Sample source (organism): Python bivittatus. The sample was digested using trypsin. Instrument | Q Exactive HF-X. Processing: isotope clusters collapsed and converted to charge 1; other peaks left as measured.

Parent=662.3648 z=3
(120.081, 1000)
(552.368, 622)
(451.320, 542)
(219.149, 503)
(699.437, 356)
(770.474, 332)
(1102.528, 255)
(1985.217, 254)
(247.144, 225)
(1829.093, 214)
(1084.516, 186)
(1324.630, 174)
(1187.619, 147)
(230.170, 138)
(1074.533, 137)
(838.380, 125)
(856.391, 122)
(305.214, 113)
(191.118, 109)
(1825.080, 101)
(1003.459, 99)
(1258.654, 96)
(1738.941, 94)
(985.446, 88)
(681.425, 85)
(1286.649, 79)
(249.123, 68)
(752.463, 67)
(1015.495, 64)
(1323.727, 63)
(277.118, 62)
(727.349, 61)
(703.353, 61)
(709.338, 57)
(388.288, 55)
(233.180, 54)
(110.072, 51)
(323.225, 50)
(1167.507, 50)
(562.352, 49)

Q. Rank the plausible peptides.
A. VFEGNRPTNSIAFTK(+304.21)
How sure: very high

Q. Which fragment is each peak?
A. 451.32 [y1], 552.37 [y2], 699.44 [y3], 770.47 [y4], 1738.94 [y13], 247.14 [b2], 703.35 [b6], 1015.50 [b9], 1102.53 [b10], 1286.65 [b12], 681.43 [y3-H2O], 752.46 [y4-H2O], 1084.52 [b10-H2O], 219.15 [a2], 1074.53 [a10], 1258.65 [a12], 249.12 [internal FT], 277.12 [internal FE], 120.08 [imm(F)], 305.21 [cleaved tag]

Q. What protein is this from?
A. Glucose-6-phosphate isomerase (GPI, A0A9F2WK37), residues 440 to 454.

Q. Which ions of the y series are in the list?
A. y1, y2, y3, y4 and y13.

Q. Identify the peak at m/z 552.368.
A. m/z: 552.368 | Ion: y2 | Description: the last 2 residues (TK), charge 1+